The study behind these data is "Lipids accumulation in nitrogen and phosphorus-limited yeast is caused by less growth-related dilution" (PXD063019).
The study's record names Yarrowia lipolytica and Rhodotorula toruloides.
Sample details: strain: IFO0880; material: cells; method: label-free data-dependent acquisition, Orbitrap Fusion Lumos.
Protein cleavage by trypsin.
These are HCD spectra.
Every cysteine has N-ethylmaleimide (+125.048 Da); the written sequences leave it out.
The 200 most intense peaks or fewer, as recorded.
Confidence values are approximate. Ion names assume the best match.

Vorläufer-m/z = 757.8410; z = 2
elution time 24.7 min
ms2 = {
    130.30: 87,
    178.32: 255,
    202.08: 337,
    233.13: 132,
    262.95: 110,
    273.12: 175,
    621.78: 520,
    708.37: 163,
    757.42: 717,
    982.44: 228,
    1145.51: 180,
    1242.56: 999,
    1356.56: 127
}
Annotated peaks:
y8+	982.44
y9+ +Y	1145.51
y10+ +P	1242.56
y10++	621.78
b2+ +NS	202.08
b3+ +A	273.12
Ranking:
#1 NSAPYYQEESAQK [probable, 90%]
Mods: none | Chemical formula: C65H95N17O25 | Calculated mass: 1513.6685 Da | Share of listed intensity explained: 61% | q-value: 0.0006 | Residues whose order the peaks leave open: N1-S2, Y6-K13